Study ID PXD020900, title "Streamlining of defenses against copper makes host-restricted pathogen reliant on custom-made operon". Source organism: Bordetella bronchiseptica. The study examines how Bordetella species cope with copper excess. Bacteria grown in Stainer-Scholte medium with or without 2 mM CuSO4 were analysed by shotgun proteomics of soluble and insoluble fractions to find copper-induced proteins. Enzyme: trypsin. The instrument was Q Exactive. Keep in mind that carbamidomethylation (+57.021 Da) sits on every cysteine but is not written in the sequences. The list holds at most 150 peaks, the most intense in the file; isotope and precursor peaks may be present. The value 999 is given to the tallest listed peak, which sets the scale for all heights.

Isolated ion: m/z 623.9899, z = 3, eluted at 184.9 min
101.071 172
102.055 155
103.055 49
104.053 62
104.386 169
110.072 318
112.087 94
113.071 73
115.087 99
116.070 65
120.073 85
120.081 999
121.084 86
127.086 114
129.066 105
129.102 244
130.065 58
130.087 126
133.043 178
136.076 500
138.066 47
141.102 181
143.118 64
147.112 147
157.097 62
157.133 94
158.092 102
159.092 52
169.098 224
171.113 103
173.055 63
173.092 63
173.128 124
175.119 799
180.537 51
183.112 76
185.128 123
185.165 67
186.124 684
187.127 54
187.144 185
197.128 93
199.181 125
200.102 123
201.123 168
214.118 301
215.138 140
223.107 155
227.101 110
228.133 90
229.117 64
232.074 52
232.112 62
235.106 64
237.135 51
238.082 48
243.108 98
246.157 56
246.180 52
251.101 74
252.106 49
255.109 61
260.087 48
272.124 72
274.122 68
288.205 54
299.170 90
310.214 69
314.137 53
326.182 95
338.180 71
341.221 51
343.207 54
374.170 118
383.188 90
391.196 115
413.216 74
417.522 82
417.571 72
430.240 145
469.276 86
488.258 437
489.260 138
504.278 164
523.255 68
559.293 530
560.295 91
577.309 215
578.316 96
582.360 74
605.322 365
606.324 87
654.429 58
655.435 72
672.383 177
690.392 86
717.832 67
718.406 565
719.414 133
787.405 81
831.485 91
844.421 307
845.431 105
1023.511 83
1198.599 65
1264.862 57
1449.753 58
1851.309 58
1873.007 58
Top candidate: VGIAQINACVGDLAGNAAR, high, 99%
Elemental formula: C77H132N26O26S
Theoretical neutral mass: 1868.9527 Da
Error: -2.6 ppm
Intensity explained: 27%
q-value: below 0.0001
Source protein: Glutamine-dependent NAD(+) synthetase (nadE, A0ABR4RF36)
Protein positions: 6-24
Stretches of unproven order: V1-G2, I3-A4, N7-V10, G15-A17
Peak annotations: 175.12 [y1]; 246.16 [y2]; 488.26 [y5]; 559.29 [y6]; 672.38 [y7]; 787.41 [y8]; 844.42 [y9]; 157.10 [b2]; 341.22 [b4]; 469.28 [b5]; 582.36 [b6]; 1198.60 [b12]; 158.09 [y1-17]; 129.10 [a2]; 243.11 [internal-AGN]; 272.12 [internal-VGD]; 299.17 [internal-INA]; 101.07 [immonium Q]; 112.09 [immonium R-17]; 133.04 [immonium C(cam)]; 489.26 [y5 isotope]; 560.30 [y6 isotope]; 845.43 [y9 isotope]
Probable second peptide in the scan: NVSDGIAHVHASFNNTIITITDR, charge 4, m/z 624.57; its peaks: 214.12 [b2]; 391.20 [y3]; 504.28 [y4]; 605.32 [y5]; 718.41 [y6]